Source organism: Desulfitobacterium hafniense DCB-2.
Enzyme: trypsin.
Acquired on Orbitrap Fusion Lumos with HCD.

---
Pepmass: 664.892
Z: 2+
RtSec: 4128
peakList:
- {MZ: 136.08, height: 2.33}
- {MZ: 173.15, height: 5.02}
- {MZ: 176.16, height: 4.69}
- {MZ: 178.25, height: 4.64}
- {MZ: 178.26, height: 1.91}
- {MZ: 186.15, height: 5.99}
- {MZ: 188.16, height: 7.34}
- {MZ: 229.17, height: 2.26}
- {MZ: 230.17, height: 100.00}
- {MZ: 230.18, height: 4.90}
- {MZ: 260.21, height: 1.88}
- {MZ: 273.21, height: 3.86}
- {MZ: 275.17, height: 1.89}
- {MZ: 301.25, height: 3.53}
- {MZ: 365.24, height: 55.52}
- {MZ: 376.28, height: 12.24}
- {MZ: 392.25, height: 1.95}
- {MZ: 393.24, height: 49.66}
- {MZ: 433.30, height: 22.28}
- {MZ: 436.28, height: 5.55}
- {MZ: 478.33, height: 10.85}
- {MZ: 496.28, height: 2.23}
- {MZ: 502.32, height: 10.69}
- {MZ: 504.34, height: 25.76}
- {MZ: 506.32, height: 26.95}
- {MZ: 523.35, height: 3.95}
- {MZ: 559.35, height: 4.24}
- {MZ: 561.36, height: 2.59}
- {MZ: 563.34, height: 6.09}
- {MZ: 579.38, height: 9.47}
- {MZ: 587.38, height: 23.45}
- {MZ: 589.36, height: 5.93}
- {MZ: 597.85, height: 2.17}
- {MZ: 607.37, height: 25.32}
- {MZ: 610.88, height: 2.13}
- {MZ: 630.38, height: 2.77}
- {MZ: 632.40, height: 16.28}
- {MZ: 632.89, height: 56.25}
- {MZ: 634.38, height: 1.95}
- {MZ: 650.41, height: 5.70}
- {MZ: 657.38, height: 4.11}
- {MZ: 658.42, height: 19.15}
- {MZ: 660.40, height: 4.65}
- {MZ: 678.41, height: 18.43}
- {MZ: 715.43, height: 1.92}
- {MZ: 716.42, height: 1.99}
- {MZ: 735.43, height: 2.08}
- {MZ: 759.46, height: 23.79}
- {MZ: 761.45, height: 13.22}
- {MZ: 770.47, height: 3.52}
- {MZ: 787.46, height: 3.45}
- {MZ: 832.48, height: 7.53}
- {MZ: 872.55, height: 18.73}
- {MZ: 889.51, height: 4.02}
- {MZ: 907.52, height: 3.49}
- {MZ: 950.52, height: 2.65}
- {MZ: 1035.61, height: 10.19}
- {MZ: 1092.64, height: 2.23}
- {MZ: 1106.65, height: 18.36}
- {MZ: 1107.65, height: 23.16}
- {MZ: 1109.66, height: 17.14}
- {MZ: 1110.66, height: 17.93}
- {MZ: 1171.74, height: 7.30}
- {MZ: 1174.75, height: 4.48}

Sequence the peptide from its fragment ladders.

The precursor at m/z 664.892 with charge 2+ has a neutral mass of 1327.769 Da.

y series (read from the C-terminus; start 19.018, water plus a proton):
y1 376.28: +357.26 = K(+229.16)
y2 433.30: +57.02 = G
y3 504.34: +71.04 = A
Interval from the last y ion to the full peptide (MH+): 824.44 = unidentified residues

From a start of one proton (1.007), the b ions read from the N-terminal end:
b1 393.24: +392.23 = Y with the terminal +229.16
b2 506.32: +113.08 = L/I
b3 607.37: +101.05 = T
b4 678.41: +71.04 = A

Given the precursor mass, the b ion at 678.41 and the y ion at 504.34 break bonds that are 147.03 apart: M(+15.99)

The matched peptide is (+229.16)-YLTAM(+15.99)AGK(+229.16), calculated mass 1327.758 Da. The masses do not tell L from I, so that choice is not read from the ladders.

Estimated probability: 99%
Peak labels:
136.08: Y immonium
230.17: whole tag
365.24: a1
376.28: y1
393.24: b1
433.30: y2
478.33: a2
504.34: y3
506.32: b2
579.38: a3
587.38: y4-CH4SO
589.36: b3-H2O
607.37: b3
632.89: prec-CH4SO(2+)
650.41: a4
658.42: y5-CH4SO
660.40: b4-H2O
678.41: b4
759.46: y6-CH4SO
761.45: b5-CH4SO
832.48: b6-CH4SO
872.55: y7-CH4SO
889.51: b7-CH4SO